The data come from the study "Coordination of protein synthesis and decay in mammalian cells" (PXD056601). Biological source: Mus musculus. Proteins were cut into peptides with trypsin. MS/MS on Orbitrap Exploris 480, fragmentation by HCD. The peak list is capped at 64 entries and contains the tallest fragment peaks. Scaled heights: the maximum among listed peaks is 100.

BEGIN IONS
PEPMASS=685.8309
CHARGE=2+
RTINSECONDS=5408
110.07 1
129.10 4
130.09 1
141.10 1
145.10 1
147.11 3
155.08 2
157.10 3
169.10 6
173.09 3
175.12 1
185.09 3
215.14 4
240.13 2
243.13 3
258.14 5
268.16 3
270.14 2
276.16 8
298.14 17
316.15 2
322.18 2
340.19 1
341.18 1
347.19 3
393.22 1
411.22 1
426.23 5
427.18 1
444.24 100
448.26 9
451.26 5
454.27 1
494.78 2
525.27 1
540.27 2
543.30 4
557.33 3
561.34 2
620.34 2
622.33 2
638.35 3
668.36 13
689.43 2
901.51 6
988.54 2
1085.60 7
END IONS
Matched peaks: 110.07 = imm(H), 175.12 = y1
Ranking:
* EQMEWLIEHR | weak, 55%
* anything else | weak, 45%
Apparently also in the isolation window: ATLPSPDKLPGFK/2 at m/z 685.89, with 147.11 = y1, 173.09 = b2, 448.26 = y4, 561.34 = y5, 689.43 = y6, 901.51 = y8, 988.54 = y9, 1085.60 = y10